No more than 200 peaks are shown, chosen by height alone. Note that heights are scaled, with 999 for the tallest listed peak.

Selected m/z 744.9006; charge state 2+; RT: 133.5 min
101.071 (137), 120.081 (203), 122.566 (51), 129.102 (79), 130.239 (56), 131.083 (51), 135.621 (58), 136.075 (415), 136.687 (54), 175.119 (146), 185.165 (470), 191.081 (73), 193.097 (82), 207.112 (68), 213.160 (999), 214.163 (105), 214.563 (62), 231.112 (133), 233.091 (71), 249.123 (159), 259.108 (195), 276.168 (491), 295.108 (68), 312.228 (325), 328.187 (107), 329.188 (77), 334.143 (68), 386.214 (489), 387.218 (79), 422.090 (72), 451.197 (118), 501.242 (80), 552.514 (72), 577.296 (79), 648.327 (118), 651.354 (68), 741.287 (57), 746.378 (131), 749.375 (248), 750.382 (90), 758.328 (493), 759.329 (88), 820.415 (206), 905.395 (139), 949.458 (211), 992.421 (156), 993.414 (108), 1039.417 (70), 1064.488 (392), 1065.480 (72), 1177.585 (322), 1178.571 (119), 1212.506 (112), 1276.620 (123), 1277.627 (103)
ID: VLVLDEATASVDTR (confidence 0.99)
Modified residues: none | Chemical formula: C63H109N17O24 | Monoisotopic mass: 1487.7831 Da | Cleavages seen: 10 of 13 | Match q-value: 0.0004 | Protein match: Uncharacterized protein (LOC112294503, A0A2K1J3F4) | Location: 1236-1249
Annotated peaks: y1 175.119; y2 276.168; y5 577.296; y6 648.327; y7 749.375; y8 820.415; y9 949.458; y10 1064.488; y11 1177.585; y12 1276.620; b2 213.160; b3 312.228; a2 185.165; internal VLD 328.187; b2 13C 214.163; y7 13C 750.382; y12 13C 1277.627

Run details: organism=Physcomitrium patens. Conditions of this sample: material: protonema; treatment: low light; mixed genotypes: wild type background (plastid roGFP2 sensor line) and gr1 knockout. Enzyme used for proteolysis: trypsin. Which instrument and fragmentation? Q Exactive and HCD.